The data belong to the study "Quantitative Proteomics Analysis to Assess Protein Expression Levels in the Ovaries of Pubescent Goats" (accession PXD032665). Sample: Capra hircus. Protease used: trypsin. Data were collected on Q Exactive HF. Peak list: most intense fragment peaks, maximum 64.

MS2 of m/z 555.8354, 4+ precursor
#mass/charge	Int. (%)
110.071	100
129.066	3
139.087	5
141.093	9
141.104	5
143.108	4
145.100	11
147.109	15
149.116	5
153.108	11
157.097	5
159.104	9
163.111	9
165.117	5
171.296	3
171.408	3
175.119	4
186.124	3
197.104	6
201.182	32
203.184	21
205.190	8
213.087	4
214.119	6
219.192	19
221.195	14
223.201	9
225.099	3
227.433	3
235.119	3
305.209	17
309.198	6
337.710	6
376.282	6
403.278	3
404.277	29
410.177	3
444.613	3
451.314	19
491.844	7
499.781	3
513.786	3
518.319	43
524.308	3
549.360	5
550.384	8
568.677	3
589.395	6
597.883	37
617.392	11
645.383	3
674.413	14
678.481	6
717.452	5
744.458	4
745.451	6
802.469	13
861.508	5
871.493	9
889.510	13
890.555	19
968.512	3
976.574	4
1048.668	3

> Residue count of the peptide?
Its length is 13 residues.

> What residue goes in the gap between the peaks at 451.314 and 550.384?
The interval measures 99.070 and matches valine (V), residue mass 99.068.

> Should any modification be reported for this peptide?
Yes. Reportable: an iTRAQ 8-plex tag on the N-terminus, deamidation on N10, an iTRAQ 8-plex tag on K11 and an iTRAQ 8-plex tag on K13.

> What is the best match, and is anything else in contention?
1. [iTRAQ8plex]-VNVGAGSHPN[Deamidated]K[iTRAQ8plex]VK[iTRAQ8plex], probability 99%

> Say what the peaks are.
110.071 H immonium, 129.066 internal GA, 157.097 internal VG, 186.124 internal NV-CO, 197.104 internal SH-CO, 213.087 internal PN[Deamidated], 214.119 internal NV, 225.099 internal SH, 235.119 internal HP, 376.282 a1, 404.277 b1, 444.613 y6^3, 451.314 y1, 491.844 y3^2, 513.786 b8^2, 518.319 b2, 549.360 y4^2, 550.384 y2, 589.395 a3, 597.883 y5^2, 617.392 b3, 645.383 internal PN[Deamidated]K[iTRAQ8plex], 674.413 b4, 717.452 a5, 744.458 internal PN[Deamidated]K[iTRAQ8plex]V, 745.451 b5, 802.469 b6, 861.508 a7, 871.493 b7-H2O, 889.510 b7

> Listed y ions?
y1, y2, y3, y4, y5 and y6.

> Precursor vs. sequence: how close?
A theoretical m/z of 555.8361 puts the error at -1.3 ppm.